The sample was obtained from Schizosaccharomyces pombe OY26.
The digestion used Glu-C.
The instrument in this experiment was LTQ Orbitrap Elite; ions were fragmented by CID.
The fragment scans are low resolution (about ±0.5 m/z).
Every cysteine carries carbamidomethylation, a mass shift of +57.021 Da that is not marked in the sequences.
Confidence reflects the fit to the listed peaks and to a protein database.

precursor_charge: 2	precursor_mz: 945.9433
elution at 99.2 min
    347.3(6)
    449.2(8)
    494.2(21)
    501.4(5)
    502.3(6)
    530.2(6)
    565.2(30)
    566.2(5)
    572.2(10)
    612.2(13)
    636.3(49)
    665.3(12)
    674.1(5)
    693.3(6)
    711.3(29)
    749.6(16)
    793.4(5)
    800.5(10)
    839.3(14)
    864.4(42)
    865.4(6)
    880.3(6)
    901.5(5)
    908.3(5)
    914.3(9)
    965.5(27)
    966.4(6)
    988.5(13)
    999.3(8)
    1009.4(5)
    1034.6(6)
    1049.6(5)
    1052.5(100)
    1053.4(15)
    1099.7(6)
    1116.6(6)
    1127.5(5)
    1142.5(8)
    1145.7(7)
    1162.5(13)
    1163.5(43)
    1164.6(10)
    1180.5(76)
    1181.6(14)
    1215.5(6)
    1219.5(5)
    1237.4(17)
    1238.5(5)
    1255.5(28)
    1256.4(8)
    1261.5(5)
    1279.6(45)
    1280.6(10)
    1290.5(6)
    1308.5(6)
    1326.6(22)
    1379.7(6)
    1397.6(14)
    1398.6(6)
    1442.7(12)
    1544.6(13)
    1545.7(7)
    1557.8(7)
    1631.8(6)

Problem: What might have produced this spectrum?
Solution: GFEDYVQSTDIAAM[+15.9949]SKL
ID confidence: 0.99

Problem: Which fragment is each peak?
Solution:
y3	347.3
y4	494.2
y5	565.2
y6	636.3
y7	749.6
y8	864.4
y9	965.5
y10	1052.5
y11	1180.5
y12	1279.6
y13	1442.7
y14	1557.8
b4	449.2
b5	612.2
b6	711.3
b7	839.3
b10	1142.5
b11	1255.5
b12	1326.6
b13	1397.6
b14	1544.6
b15	1631.8
y10-H2O	1034.6
y11-H2O	1162.5
y11-NH3	1163.5
b6-H2O	693.3
b8-H2O	908.3
b9-H2O	1009.4
b11-H2O	1237.4
b12-H2O	1308.5
b13-H2O	1379.7
y5 isotope	566.2
y8 isotope	865.4
y9 isotope	966.4
y10 isotope	1053.4
y11-NH3 isotope	1164.6
y11 isotope	1181.6
b11 isotope	1256.4
y12 isotope	1280.6
b13 isotope	1398.6
b14 isotope	1545.7

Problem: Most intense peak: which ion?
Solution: That's y10 at m/z 1052.5, in other words the last 10 residues (STDIAAMSKL), charge 1+.

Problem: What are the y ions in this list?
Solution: y3, y4, y5, y6, y7, y8, y9, y10, y11, y12, y13 and y14.

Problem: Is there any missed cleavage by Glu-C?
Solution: Missed cleavages: 1; C-terminal to E3.

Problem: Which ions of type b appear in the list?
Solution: b4, b5, b6, b7, b10, b11, b12, b13, b14 and b15.